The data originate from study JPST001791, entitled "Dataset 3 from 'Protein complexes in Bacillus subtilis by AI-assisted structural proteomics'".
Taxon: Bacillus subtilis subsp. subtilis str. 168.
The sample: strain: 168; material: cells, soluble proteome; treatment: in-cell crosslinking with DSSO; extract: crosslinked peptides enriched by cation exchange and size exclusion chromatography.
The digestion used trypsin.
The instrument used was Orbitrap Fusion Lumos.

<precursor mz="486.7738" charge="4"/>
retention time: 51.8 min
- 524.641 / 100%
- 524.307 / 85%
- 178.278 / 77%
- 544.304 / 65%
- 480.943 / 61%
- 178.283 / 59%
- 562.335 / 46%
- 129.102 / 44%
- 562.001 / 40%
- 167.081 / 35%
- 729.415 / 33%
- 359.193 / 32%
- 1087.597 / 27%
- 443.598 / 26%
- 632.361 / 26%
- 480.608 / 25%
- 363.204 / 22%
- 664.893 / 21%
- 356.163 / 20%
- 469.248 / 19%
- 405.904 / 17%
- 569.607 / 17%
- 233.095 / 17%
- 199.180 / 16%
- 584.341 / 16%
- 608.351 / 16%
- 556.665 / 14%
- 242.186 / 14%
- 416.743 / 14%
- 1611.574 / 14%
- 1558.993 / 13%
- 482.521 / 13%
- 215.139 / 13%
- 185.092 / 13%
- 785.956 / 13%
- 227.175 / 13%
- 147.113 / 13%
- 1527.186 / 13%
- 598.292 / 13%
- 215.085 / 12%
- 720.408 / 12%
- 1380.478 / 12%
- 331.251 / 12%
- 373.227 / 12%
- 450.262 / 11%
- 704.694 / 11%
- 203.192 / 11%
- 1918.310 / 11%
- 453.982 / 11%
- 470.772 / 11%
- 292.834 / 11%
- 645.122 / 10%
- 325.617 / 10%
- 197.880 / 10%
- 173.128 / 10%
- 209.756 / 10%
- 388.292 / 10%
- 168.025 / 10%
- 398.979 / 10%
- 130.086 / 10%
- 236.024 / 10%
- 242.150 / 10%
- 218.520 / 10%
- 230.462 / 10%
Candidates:
- EMLLELKPSASIDEIKK | confident
Mods: none | Chemical formula: C86H150N20O28S | Monoisotopic mass: 1943.0649 Da | Share of listed intensity explained: 55% | Backbone bonds with an ion: 11 of 16 | Protein match: Putative endonuclease MutS2 (mutSB, P94545) | Species: Bacillus subtilis | Stretches of unproven order: E1-M2, P8-A10, D13-E14, I15-K16
Peak assignments: y(1) (147.113) | y(3) (388.292) | y(5) (632.361) | y(6)++ (373.227) | y(7)++ (416.743) | y(10) (1087.597) | y(10)++ (544.304) | y(10)+++ (363.204) | y(11)++ (608.351) | y(11)+++ (405.904) | y(12)++ (664.893) | y(12)+++ (443.598) | y(13)++ (729.415) | y(14)++ (785.956) | y(14)+++ (524.307) | y(15)+++ (562.001) | y(1)-H2O (129.102) | y(1)-NH3 (130.086) | y(13)-H2O++ (720.408) | b(3)-H2O (356.163) | b(4)-H2O (469.248) | b(5)-H2O (598.292) | a(2) (233.095) | prec-NH3++++ (482.521) | int SASI (359.193) | y(14)+++ 13C (524.641) | y(15)+++ 13C (562.335)